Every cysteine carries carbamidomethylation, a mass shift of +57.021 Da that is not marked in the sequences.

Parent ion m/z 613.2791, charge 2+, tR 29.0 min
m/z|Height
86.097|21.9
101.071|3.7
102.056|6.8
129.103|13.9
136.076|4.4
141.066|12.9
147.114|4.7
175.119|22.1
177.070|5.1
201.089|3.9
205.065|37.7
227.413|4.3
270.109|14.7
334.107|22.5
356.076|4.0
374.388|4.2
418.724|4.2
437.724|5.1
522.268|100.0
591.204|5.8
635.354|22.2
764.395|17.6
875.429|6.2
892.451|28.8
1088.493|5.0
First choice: M(ox)GEQELPSYR - 0.99
Modified residues: oxidation on M1
Chemical formula: C51H80N14O19S
Monoisotopic mass: 1224.5445 Da
Mass error: -0.7 ppm
Backbone bonds with an ion: 6 of 9
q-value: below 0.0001
Species: Paracoccus denitrificans
Residues the ladder does not order: M1-G2, P7-Y9
Peak labels:
  86.097 imm L/I
  101.071 imm Q
  102.056 imm E
  136.076 imm Y
  141.066 b2-CH4SO
  175.119 y1
  177.070 a2
  205.065 b2
  270.109 b3-CH4SO
  334.107 b3
  437.724 y7-H2O++
  522.268 y4
  591.204 b5
  635.354 y5
  764.395 y6
  875.429 y7-NH3
  892.451 y7

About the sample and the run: The material is from Paracoccus denitrificans PD1222. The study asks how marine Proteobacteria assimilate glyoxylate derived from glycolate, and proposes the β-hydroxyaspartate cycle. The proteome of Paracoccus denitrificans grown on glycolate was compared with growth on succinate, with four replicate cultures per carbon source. Sample details: strain: PD1222; material: cells; time: mid-exponential phase; extract: SDS lysate, tryptic peptides (SP3). The digesting enzyme was trypsin. The mass spectrometer used for acquisition was Q Exactive.